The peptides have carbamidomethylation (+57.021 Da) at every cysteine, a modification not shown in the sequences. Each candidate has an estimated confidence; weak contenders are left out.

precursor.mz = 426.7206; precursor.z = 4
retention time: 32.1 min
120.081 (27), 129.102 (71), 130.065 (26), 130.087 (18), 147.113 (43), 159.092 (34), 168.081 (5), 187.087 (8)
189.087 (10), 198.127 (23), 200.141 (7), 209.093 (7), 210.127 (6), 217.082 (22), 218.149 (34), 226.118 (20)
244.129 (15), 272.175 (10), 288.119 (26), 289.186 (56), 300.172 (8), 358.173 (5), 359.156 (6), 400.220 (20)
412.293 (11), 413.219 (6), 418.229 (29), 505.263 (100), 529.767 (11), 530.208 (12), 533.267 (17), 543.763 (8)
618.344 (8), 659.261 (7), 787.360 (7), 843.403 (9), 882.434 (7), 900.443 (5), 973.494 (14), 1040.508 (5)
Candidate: DKNGDEKLWLSEAAK 99%
Modified residues: none; Precursor error: +0.4 ppm; Matched intensity: 75%; Protein match: Glucose-6-phosphate 1-epimerase (SMACR_04833, A0A8S8ZRA4); Taxon: Sordaria macrospora; Neutral mass: 1702.853 Da; Residues whose order the peaks leave open: D1-K2, G4-E6
Peak identities: 129.102 y1-18; 130.087 y1-17; 147.113 y1; 159.092 immonium W; 189.087 int(SE-28); 200.141 y2-18; 217.082 int(SE); 218.149 y2; 226.118 b2-18; 244.129 b2; 272.175 int(LW-28); 288.119 int(SEA); 289.186 y3; 300.172 int(LW); 358.173 b3; 359.156 int(SEAA); 400.220 y4-18; 418.229 y4; 505.263 y5; 543.763 b9^2; 618.344 y6; 659.261 b6; 787.360 b7; 882.434 b8-18; 900.443 b8

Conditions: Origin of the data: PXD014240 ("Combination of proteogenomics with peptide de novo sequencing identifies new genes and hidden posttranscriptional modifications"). The sample was obtained from Sordaria macrospora. Recorded for this sample: strain: R19027 (wild type); genotype: wild type; genome: PRJNA391581; material: mycelium; time: 7 days; medium: BMM liquid medium; method: trypsin digestion, pH 8. Digestion protease: trypsin.